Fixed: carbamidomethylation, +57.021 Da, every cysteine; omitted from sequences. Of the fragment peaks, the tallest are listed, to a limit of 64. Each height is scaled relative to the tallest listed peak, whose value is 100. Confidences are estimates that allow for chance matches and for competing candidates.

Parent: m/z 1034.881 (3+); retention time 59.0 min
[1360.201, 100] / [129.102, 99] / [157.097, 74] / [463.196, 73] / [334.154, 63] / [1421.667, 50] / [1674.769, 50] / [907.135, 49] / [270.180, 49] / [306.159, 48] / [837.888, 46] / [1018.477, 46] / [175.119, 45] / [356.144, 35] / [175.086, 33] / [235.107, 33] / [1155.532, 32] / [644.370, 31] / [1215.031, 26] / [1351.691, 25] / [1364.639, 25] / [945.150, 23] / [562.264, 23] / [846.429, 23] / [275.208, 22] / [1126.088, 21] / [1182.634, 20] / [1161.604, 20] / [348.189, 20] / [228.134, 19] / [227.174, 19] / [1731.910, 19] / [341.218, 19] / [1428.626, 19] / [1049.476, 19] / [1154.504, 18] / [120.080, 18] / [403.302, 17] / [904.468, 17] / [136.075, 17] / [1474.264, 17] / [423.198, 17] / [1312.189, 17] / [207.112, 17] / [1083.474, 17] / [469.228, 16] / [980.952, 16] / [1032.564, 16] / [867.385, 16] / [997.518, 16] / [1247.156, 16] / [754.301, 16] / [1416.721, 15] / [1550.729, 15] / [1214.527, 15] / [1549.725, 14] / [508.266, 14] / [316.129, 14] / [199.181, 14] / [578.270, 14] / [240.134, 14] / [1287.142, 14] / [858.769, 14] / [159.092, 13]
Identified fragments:
275.208: y2 +KK
403.302: y3 +K
904.468: y7
1032.564: y8 +K
1161.604: y9 +E
1731.910: y14
997.518: y16^2 +YV
1126.088: y18^2 +EK
1182.634: y19^2 +I
1247.156: y20^2 +E
1360.201: y22^2 +PE
907.135: y22^3
945.150: y23^3 +N
157.097: b1 +[+43.0058]-I
270.180: b2 +L
508.266: y8-NH3^2
1351.691: y22-NH3^2
129.102: a1
356.144: internal-PEE
469.228: internal-PEEI
136.075: Imm-Y
ID: [+43.0058]-ILNPEEIEKYVAEIEKEKEENEKKK
Assignment confidence: 0.99
Other candidates: none in contention
Calculated mass: 3101.6132 Da | Intensity explained: 39% | Backbone bonds with an ion: 13 of 24 | Organism: Homo sapiens | Observed mass: 3101.621 Da | Order taken from the database: P4-E5, E8-K9, Y10-V11, A12-K16, E19-E22

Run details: Biological source: Homo sapiens. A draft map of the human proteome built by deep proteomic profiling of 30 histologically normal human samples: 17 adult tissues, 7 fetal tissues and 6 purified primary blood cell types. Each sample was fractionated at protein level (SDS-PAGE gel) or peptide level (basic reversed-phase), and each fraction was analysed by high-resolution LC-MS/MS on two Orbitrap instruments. Sample details: clinical group: histologically normal; time: fetal; material: testis; extract: basic reversed-phase peptide fractionation; method: basic reversed-phase fractionation, LTQ Orbitrap Elite; fraction: 07. Proteins were digested with trypsin. Fragmentation used: HCD.